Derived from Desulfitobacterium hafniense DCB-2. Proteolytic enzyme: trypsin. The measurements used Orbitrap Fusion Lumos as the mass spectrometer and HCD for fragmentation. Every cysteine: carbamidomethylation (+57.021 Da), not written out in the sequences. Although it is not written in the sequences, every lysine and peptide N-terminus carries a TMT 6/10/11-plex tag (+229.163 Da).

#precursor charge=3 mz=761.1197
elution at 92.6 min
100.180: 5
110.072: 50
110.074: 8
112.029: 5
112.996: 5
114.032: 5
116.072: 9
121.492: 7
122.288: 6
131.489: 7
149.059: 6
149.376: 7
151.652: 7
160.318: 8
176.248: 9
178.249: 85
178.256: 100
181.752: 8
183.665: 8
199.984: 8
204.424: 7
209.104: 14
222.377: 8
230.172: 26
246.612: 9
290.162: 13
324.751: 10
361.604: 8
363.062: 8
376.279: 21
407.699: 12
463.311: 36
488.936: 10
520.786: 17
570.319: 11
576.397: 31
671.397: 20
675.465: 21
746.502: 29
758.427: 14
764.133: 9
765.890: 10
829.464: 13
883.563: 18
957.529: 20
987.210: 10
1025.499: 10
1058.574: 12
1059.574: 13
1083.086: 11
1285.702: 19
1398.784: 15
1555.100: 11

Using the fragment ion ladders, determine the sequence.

The precursor ion (m/z 761.1197, charge 3+) has a neutral mass of 2280.337 Da.

y series, C-terminal residue first, counted from water plus a proton (19.018):
y1 376.279: +357.261 = K(+229.16)
y2 463.311: +87.032 = S
y3 576.397: +113.086 = L/I
y4 675.465: +99.068 = V
y5 746.502: +71.037 = A
y6 883.563: +137.061 = H
Taking the last y ion from MH+ leaves 1397.78 = an open gap

Start at 1.007 (a proton) and follow the b series from the N-terminus:
b(n) 671.397: +670.390 = an open gap
b(n) 758.427: +87.030 = S
b(n) 829.464: +71.037 = A
b(n) 957.529: +128.065 = Q
b(n) 1058.574: +101.045 = T
b(n) 1285.702: +227.128 = a gap that may be A + R, or L/I + N, or Q + V (this step gives no order)
b(n) 1398.784: +113.082 = L/I

Reading, N- to C-terminus: {670.390}SAQT{227.128}LHAVLSK (unresolved stretches are given as masses). L is written for L/I.

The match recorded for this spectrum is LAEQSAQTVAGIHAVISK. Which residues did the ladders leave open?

670.390: [+229.1629]-LAEQ, 670.385 by calculation
227.128: VAG, 227.127 by calculation
Its calculated mass is 2280.321 Da, and the precursor gives 2280.337.

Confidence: secure, 99%
Fragment assignments: 376.279 y1, 463.311 y2, 576.397 y3, 675.465 y4, 746.502 y5, 883.563 y6, 671.397 b4, 758.427 b5, 829.464 b6, 957.529 b7, 1058.574 b8, 1285.702 b11, 1398.784 b12, 110.072 imm H, 230.172 tag ion, 1059.574 b8+i